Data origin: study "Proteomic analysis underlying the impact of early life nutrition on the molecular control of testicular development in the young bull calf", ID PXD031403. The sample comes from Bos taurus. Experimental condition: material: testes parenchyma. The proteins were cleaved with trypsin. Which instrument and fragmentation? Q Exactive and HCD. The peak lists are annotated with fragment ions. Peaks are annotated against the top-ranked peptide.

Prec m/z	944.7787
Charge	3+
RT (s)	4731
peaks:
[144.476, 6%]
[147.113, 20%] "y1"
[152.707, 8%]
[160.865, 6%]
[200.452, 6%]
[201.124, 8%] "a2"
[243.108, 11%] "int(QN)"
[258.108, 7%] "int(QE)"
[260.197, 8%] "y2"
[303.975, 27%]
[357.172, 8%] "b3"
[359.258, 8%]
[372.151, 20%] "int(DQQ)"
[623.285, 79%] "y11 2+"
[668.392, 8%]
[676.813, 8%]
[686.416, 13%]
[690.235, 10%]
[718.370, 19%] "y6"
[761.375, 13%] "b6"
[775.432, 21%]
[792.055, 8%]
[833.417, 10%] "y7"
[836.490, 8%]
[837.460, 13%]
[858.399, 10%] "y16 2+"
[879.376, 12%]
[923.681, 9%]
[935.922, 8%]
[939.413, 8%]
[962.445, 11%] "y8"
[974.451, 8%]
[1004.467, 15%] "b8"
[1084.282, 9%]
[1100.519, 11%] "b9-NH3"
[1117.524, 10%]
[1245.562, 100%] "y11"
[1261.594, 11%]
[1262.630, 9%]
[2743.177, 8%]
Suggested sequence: IDQQYLNELVGGQEPGEEDTQNDLK [0.90]
Modifications: none | Calculated monoisotopic mass: 2831.3097 Da | Error: +1.6 ppm | Bonds covered: 10 of 24 | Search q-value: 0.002